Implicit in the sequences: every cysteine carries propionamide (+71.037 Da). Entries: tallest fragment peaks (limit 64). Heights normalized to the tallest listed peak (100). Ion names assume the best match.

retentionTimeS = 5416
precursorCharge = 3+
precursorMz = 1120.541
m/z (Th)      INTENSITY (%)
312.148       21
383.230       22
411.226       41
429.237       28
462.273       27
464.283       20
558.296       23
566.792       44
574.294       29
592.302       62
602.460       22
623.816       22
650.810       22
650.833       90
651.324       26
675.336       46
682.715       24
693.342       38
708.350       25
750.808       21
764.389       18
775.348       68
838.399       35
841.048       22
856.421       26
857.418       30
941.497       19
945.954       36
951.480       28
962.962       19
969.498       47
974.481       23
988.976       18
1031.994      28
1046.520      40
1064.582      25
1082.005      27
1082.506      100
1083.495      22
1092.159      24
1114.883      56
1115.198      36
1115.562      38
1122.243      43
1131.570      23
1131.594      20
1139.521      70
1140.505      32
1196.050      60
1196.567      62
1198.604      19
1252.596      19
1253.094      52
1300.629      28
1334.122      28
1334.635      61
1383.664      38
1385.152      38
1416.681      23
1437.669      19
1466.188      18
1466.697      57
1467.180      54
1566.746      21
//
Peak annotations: y5 558.296, y10 1131.570, y11^2 +D 623.816, y13^2 +CE 775.348, y17^2 988.976, y19^2 +GE 1082.005, y20^2 +D 1139.521, y21^2 +L 1196.050, y22^2 +L 1252.596, y23^2 +Y 1334.122, y25^2 +YT 1466.188, b4 429.237, b5 +Y 592.302, b6 +T 693.342, b7 +Y 856.421, b8 +L 969.498, b12 1383.664, b4-H2O 411.226, b5-H2O 574.294, b6-H2O 675.336, b7-H2O 838.399, b8-H2O 951.480, b9-H2O 1064.582, a8 941.497, precursor-NH3^3 1114.883, y22^2 13C 1253.094, y23^2 13C 1334.635, y25^2 13C 1466.697
Assignment: VETVYTYLLDGESQLVCEDPPHELPQEGK
P(correct): 0.90
Modified residues: only the fixed ones
Calculated mass: 3358.5915 Da
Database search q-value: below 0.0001
Organism: Homo sapiens
Observed mass: 3358.601 Da

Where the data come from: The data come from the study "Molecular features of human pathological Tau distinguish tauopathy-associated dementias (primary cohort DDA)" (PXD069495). Species sampled: Homo sapiens. Experimental condition: material: cerebral cortex; clinical group: chronic traumatic encephalopathy; extract: sarkosyl-insoluble fraction. The digest was prepared with trypsin. Instrument = timsTOF Pro.